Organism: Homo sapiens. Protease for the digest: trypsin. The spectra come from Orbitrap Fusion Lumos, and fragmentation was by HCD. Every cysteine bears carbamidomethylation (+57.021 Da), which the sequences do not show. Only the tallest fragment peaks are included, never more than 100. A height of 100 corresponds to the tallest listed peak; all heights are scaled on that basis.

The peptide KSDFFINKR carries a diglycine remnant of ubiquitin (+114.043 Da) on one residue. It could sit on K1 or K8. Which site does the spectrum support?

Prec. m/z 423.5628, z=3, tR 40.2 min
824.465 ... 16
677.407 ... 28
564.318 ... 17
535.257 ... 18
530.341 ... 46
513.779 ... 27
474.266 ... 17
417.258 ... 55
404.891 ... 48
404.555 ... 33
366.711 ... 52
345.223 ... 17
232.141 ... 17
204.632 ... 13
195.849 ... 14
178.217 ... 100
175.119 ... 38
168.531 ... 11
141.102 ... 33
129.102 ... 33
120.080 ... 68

The site of modification is K1; the peptide is K[+114.0429]SDFFINKR. Ion(s) y8^2 at 513.779, y4 at 530.341 and y5 at 677.407: match for K1, no match for K8.

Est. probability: 99%
Ion assignments: 120.08 (imm F), 175.12 (y1), 417.26 (y3), 513.78 (y8^2), 530.34 (y4), 677.41 (y5), 824.47 (y6)